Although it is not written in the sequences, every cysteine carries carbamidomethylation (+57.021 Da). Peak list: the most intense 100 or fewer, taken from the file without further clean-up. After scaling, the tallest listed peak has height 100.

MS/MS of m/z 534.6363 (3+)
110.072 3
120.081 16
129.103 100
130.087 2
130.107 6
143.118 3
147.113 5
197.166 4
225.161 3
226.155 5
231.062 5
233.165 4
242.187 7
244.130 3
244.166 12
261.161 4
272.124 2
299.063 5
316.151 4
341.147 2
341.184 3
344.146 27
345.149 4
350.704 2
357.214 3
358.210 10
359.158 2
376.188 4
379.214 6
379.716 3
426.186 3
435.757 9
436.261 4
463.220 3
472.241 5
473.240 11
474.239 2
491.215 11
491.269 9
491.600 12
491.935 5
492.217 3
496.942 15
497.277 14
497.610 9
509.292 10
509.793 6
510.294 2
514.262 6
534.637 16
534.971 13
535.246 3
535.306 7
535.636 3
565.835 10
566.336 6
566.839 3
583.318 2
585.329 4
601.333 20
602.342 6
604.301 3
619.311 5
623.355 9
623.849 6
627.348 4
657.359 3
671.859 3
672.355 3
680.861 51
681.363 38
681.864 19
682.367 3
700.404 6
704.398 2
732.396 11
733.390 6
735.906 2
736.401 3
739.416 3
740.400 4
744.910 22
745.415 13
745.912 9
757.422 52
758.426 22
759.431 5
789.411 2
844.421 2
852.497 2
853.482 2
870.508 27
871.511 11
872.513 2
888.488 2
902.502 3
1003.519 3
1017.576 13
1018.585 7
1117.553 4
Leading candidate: LKDDLFLGVKDNPK
Match confidence: 99%
Modified residues: none | Monoisotopic mass: 1600.8825 Da | Source protein: Histone-lysine N-methyltransferase SMYD1 (SMYD1, Q8NB12) | Protein's organism: Homo sapiens | Observed mass: 1600.887 Da | Order taken from the database: none
Peak assignments:
* 120.081 = Imm-F
* 129.103 = y1-18
* 130.087 = y1-17
* 130.107 = y1-18 13C
* 147.113 = y1
* 225.161 = b2-17
* 226.155 = y2-18
* 231.062 = int DD
* 233.165 = int LF-28
* 242.187 = b2
* 244.130 = int KD
* 244.166 = y2
* 261.161 = int LF
* 341.184 = y3-17
* 344.146 = int DDL
* 345.149 = int DDL 13C
* 350.704 = y6^2+
* 357.214 = b3
* 358.210 = y3
* 359.158 = int KDD
* 376.188 = int DLF
* 379.214 = y7^2+
* 379.716 = y7^2+ 13C
* 435.757 = y8^2+
* 436.261 = y8^2+ 13C
* 472.241 = b4
* 473.240 = y4
* 474.239 = y4 13C
* 491.215 = int DDLF
* 496.942 = y13^3+
* 497.277 = y13^3+ 13C
* 497.610 = y13^3+ 13C2
* 509.292 = y9^2+
* 509.793 = y9^2+ 13C
* 510.294 = y9^2+ 13C2
* 534.637 = p^3+
* 534.971 = p^3+ 13C
* 535.306 = p^3+ 13C2
* 535.636 = p^3+ 13C3
* 565.835 = y10^2+
* 566.336 = y10^2+ 13C
* 566.839 = y10^2+ 13C2
* 583.318 = y5-18
* 585.329 = b5
* 601.333 = y5
* 671.859 = y12-18^2+
* 672.355 = y12-18^2+ 13C
* 680.861 = y12^2+
* 681.363 = y12^2+ 13C
* 681.864 = y12^2+ 13C2
* 682.367 = y12^2+ 13C3
* 700.404 = y6
* 704.398 = a6
* 732.396 = b6
* 735.906 = y13-18^2+
* 736.401 = y13-17^2+
* 739.416 = y7-18
* 740.400 = y7-17
* 744.910 = y13^2+
* 745.415 = y13^2+ 13C
* 745.912 = y13^2+ 13C2
* 757.422 = y7
* 758.426 = y7 13C
* 759.431 = y7 13C2
* 852.497 = y8-18
* 853.482 = y8-17
* 870.508 = y8
* 871.511 = y8 13C
* 872.513 = y8 13C2
* 902.502 = b8
* 1017.576 = y9
* 1018.585 = y9 13C

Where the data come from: The sample is from Homo sapiens. Proteins were proteolysed with trypsin. Method used for fragmentation: HCD.